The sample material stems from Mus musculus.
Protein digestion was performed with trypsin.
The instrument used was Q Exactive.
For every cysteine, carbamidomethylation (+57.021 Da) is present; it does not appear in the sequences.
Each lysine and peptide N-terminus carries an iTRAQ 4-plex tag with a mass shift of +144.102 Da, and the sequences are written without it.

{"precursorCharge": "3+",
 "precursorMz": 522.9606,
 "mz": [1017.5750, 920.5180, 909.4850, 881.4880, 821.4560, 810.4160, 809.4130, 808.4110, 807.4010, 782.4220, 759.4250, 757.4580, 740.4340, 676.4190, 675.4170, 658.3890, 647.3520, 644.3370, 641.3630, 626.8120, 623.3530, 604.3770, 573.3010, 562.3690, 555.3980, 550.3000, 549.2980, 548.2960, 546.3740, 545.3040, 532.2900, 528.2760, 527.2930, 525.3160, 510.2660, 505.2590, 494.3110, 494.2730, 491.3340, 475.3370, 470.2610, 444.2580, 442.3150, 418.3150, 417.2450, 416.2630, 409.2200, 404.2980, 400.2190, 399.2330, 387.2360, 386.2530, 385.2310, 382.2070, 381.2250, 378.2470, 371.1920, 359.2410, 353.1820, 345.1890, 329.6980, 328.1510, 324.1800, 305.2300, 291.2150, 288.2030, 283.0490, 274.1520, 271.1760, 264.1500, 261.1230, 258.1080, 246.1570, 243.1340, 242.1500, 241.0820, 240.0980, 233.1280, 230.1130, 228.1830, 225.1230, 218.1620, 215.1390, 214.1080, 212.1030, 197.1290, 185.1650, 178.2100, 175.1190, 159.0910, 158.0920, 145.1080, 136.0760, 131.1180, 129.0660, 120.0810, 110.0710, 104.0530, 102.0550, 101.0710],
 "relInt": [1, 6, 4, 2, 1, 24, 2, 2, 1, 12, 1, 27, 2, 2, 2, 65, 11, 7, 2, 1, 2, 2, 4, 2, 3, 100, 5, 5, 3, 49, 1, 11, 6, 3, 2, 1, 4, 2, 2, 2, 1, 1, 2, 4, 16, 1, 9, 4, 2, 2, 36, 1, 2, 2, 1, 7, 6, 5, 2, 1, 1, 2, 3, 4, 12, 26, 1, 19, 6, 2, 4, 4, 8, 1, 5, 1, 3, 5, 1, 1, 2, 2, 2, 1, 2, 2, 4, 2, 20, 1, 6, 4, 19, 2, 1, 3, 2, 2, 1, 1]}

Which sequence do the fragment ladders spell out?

The neutral mass calculated from the precursor m/z 522.9606 and charge 3+ is 1565.860 Da.

y ladder as read from the C-terminus, with water plus a proton (19.018) as the base:
y1 175.1190: +156.1012 = R
y2 288.2030: +113.0840 = L/I
y3 417.2450: +129.0420 = E
y4 545.3040: +128.0590 = Q
y5 658.3890: +113.0850 = L/I
y6 757.4580: +99.0690 = V
y7 920.5180: +163.0600 = Y
y8 1017.5750: +97.0570 = P
From the final y ion to the full peptide (MH+): 549.29 = an unread stretch

b ladder, read from the N-terminal end, beginning with a proton (1.007):
b1 274.1520: +273.1447 = E with the terminal +144.10
b2 387.2360: +113.0840 = L/I
b3 550.3000: +163.0640 = Y
b4 647.3520: +97.0520 = P
b5 810.4160: +163.0640 = Y
b6 909.4850: +99.0690 = V

The assignment is EIYPYVIQELR, and calculation gives its mass as 1565.858 Da. The ladders do not distinguish L from I.

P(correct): 99%
Peaks accounted for: Imm-Q at 101.0710, Imm-E at 102.0550, Imm-Y at 136.0760, tag ion at 145.1080, y1-17 at 158.0920, y1 at 175.1190, internal EL-28 at 215.1390, internal EL-18 at 225.1230, internal QE-28 at 230.1130, internal YP-28 at 233.1280, internal QE-18 at 240.0980, internal IQ at 242.1500, internal EL at 243.1340, a1 at 246.1570, internal QE at 258.1080, internal YP at 261.1230, y4-18^2 at 264.1500, y2-17 at 271.1760, b1 at 274.1520, y2 at 288.2030, y5^2 at 329.6980, internal IQE-18 at 353.1820, a2 at 359.2410, internal IQE at 371.1920, b2 at 387.2360, y3-18 at 399.2330, y3-17 at 400.2190, y3 at 417.2450, internal VIQE at 470.2610, y4-18 at 527.2930, y4-17 at 528.2760, b3-18 at 532.2900, y4 at 545.3040, b3 at 550.3000, y5-17 at 641.3630, b4 at 647.3520, y5 at 658.3890, y6-17 at 740.4340, y6 at 757.4580, a5 at 782.4220, b5 at 810.4160, a6 at 881.4880, b6 at 909.4850, y7 at 920.5180, y8 at 1017.5750